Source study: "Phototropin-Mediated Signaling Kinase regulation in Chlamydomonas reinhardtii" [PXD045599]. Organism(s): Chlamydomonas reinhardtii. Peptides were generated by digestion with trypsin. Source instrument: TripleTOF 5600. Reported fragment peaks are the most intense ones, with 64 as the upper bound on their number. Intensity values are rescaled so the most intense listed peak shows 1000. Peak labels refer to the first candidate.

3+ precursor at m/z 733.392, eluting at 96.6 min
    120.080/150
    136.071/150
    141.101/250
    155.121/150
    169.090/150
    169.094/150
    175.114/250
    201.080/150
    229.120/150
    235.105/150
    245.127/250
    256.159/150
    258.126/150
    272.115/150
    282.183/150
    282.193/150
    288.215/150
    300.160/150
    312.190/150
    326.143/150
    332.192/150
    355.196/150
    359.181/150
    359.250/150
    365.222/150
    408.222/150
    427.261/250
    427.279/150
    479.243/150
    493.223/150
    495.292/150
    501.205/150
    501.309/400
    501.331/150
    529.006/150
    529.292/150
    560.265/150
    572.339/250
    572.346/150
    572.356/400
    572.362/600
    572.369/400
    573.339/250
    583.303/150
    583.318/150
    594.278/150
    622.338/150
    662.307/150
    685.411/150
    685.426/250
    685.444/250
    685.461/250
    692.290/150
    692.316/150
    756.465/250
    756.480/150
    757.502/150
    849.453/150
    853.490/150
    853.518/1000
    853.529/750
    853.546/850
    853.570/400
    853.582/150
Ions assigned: y5+ at 501.309 | y6+ +A at 572.356 | y7+ +L at 685.444 | y8+ +A at 756.480 | y9+ +P at 853.529 | y9++ at 427.261 | b2+ +LD at 229.120 | b6+ at 692.290 | imm(F) at 120.080
Potential peptides:
  LDFSDNPLTAEAAPALAAALAR (confidence 90%)
Formula: C97H156N26O32
Calculated monoisotopic mass: 2197.1379 Da
Cleavages seen: 7 of 21
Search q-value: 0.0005
Protein match: Uncharacterized protein (CHLRE_11g479250v5, A0A2K3D8J9)
Protein positions: 316-337
Measured neutral mass: 2197.154 Da